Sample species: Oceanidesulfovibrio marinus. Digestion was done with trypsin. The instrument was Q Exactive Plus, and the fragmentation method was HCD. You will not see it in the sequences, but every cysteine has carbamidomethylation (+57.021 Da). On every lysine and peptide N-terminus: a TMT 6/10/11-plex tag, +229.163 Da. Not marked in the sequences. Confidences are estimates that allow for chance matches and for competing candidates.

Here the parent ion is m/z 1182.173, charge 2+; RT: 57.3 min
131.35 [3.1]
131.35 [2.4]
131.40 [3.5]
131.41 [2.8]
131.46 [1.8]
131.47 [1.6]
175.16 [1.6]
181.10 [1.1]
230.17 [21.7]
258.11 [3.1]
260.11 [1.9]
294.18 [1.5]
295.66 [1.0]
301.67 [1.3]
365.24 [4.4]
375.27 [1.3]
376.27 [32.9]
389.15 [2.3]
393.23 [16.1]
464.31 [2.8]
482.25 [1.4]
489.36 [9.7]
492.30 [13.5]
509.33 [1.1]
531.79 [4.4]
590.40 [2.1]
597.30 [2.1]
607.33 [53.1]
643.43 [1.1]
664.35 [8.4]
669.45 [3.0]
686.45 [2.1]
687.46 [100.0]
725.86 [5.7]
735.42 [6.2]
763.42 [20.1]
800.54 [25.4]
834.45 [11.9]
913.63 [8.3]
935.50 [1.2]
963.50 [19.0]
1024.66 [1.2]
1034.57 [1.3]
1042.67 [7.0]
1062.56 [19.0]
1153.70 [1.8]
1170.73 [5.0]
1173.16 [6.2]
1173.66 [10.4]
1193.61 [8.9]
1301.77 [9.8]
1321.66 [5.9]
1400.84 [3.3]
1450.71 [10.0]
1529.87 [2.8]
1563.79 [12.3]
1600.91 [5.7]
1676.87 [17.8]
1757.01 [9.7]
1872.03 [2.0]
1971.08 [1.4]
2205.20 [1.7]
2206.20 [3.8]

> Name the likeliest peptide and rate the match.
- YVDGVAEVMQEILPTLK 0.99

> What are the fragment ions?
687.46,y4
607.33,b3
376.27,y1
800.54,y5
230.17,whole tag
763.42,b5
963.50,b7
1062.56,b8
1676.87,b13
393.23,b1
492.30,b2
1563.79,b12
834.45,b6
1173.66,prec-NH3++
1450.71,b11
1301.77,y9
1757.01,y14
489.36,y2
1193.61,b9
664.35,b4
913.63,y6
1042.67,y7
735.42,a5
1173.16,prec-H2O++
1321.66,b10
1600.91,y12
1170.73,y8
365.24,a1
1400.84,y10
258.11,QE internal
669.45,y4-H2O
1529.87,y11
464.31,a2
389.15,MQE internal
590.40,y3
1872.03,y15
260.11,MQ internal
1153.70,y8-NH3
1971.08,y16
1034.57,a8
935.50,a7
1024.66,y7-H2O

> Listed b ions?
b1, b2, b3, b4, b5, b6, b7, b8, b9, b10, b11, b12 and b13.

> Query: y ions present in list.
y1, y2, y3, y4, y5, y6, y7, y8, y9, y10, y11, y12, y14, y15 and y16.